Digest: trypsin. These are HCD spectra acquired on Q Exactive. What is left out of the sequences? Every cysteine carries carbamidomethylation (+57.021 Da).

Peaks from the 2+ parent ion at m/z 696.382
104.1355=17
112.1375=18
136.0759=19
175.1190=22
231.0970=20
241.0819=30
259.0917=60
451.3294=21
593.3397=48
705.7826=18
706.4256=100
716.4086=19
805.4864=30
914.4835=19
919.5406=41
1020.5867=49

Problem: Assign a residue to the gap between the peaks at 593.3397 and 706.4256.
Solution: The distance between the peaks is 113.0859, which fits the residue mass of leucine or isoleucine (L/I), 113.0841.

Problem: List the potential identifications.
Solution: {"EELTNVIIFTGR": "99%"}

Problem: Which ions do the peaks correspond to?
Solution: y1+ = 175.1190; a2+ = 231.0970; b2-H2O+ = 241.0819; b2+ = 259.0917; y5+ = 593.3397; y6+ = 706.4256; y7+ = 805.4864; y8+ = 919.5406; y9+ = 1020.5867

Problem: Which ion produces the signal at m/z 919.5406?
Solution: m/z 919.5406: y8+, the last 8 residues (NVIIFTGR), charge 1+.